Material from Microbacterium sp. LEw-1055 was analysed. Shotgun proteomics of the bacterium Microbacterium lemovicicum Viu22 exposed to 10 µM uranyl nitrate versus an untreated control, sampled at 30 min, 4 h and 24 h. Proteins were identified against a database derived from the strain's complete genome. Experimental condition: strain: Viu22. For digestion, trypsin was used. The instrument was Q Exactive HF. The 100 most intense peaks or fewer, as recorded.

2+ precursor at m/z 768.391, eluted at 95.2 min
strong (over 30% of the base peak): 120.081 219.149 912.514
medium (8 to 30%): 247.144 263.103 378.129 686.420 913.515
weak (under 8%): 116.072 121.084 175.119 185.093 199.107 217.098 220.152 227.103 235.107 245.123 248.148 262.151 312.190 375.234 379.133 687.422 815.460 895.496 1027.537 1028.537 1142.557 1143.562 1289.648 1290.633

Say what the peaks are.
120.08 immonium F
219.15 a2
912.51 y8
247.14 b2
686.42 y6
913.52 y8 iso1
378.13 int(FDD)
263.10 int(FD)
1289.65 y11
175.12 y1
220.15 a2 iso1
687.42 y6 iso1
227.10 int(PE)
1027.54 y9
1142.56 y10
121.08 immonium F iso1
262.15 y2
199.11 int(PT)
235.11 int(FD-28)
815.46 y7
1028.54 y9 iso1
375.23 y3
895.50 y8-17
312.19 int(PTL)
379.13 int(FDD) iso1
1143.56 y10 iso1
248.15 b2 iso1
245.12 y2-17

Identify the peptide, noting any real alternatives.
FVFDDPEPTLLSR (very strong)

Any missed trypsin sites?
No site was missed.

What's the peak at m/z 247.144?
At m/z 247.144 the ion is b2, which denotes the first 2 residues (FV), charge 1+.

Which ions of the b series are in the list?
b2.

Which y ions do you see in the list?
y1, y2, y3, y6, y7, y8, y9, y10 and y11.